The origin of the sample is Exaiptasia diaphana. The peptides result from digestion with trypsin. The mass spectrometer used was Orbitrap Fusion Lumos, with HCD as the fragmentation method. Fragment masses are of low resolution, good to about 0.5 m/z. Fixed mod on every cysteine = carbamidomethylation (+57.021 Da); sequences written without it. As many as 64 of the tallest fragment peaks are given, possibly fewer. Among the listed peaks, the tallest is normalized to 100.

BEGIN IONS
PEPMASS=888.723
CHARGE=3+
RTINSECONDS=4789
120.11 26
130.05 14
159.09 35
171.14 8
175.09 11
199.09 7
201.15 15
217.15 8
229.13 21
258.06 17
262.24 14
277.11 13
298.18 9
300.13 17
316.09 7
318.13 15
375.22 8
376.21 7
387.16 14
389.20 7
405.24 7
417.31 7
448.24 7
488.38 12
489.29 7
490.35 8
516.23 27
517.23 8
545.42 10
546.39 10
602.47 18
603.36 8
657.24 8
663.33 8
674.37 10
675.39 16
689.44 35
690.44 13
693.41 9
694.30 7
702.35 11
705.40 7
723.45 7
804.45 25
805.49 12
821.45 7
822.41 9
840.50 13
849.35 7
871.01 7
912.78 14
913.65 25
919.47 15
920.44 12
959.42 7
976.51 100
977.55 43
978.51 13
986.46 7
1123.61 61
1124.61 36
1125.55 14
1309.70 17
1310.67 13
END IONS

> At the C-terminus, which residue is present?
It is arginine (R).

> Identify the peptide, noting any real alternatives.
{"TSEVFEFPCEEWFGDDSGGLLSR": "99%"}

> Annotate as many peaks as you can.
120.11 → immonium F
159.09 → immonium W
171.14 → b2-H2O
175.09 → y1
262.24 → y2
300.13 → b3-H2O
318.13 → b3
375.22 → y3
389.20 → a4
417.31 → b4
488.38 → y4
545.42 → y5
602.47 → y6
603.36 → y6 iso1
675.39 → b6-H2O
689.44 → y7
690.44 → y7 iso1
693.41 → b6
804.45 → y8
805.49 → y8 iso1
822.41 → b7-H2O
840.50 → b7
912.78 → y16^2
919.47 → y9
959.42 → y10-NH3
976.51 → y10
977.55 → y10 iso1
986.46 → y17^2
1123.61 → y11
1309.70 → y12
1310.67 → y12 iso1